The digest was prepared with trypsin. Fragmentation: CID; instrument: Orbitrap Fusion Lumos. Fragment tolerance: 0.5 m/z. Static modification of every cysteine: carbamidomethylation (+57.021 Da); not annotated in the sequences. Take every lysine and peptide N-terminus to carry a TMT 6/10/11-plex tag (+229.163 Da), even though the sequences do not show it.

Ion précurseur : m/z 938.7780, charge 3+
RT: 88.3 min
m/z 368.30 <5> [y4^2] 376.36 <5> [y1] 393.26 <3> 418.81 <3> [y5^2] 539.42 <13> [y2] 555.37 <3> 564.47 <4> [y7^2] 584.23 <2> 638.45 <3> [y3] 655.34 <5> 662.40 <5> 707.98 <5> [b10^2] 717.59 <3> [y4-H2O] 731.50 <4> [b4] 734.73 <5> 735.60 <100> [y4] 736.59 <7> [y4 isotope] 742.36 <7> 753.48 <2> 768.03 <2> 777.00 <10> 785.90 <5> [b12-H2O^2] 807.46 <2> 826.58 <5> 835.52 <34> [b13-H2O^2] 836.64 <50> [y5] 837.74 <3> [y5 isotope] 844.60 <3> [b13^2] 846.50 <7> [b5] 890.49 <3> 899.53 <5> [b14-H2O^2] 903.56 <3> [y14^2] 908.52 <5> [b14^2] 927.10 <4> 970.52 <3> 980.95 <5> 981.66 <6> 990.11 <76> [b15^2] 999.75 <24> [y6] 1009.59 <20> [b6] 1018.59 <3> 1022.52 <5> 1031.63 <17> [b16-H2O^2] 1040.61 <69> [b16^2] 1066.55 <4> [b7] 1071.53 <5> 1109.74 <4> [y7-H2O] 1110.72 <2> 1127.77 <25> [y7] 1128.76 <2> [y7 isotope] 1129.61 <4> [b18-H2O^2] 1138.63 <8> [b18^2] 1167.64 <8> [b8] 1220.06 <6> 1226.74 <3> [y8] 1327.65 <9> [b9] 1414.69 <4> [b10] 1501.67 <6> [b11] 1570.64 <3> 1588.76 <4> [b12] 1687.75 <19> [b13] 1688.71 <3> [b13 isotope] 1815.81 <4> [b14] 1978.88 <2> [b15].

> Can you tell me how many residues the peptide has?
20 residues long.

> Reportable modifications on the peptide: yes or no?
No, nothing to report.

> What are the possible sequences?
ENEEDYGTCSSSVQYTPVYK
Est. probability: 99%